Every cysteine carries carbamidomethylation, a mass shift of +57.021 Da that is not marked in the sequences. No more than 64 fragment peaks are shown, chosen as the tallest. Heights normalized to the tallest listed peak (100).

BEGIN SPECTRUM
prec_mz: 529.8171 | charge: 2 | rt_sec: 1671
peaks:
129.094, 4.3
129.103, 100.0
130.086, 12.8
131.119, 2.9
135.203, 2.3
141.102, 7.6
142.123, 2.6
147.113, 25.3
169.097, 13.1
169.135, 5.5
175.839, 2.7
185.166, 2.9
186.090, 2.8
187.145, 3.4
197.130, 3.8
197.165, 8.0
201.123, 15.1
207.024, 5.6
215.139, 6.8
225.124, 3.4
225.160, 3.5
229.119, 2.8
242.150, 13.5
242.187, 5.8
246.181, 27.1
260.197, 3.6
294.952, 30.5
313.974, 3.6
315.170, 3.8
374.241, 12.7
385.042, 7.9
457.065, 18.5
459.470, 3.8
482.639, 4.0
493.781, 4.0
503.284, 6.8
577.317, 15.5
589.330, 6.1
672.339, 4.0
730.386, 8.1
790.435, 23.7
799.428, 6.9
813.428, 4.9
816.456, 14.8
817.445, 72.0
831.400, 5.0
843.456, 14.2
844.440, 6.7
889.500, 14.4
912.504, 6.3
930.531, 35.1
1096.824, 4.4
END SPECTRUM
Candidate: KISNLENLK - very strong, 99%
Modified residues: none; Molecular formula: C46H83N13O15; Mass error: +6.1 ppm; Cleavages seen: 6 of 8; Protein match: Leucine-rich repeat-containing protein 49 (LRRC49, Q8IUZ0); Position in protein: 170-178; Measured neutral mass: 1057.620 Da; Stretches of unproven order: S3-L5
Labelled peaks:
129.103,y1-H2O+
130.086,y1-NH3+
147.113,y1+
225.160,b2-NH3+
242.187,b2+
260.197,y2+
315.170,ISN internal
374.241,y3+
503.284,y4+
799.428,b7+
817.445,y7+
930.531,y8+

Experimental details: The sample analysed here came from Homo sapiens. The protease here was trypsin. The method of fragmentation was HCD.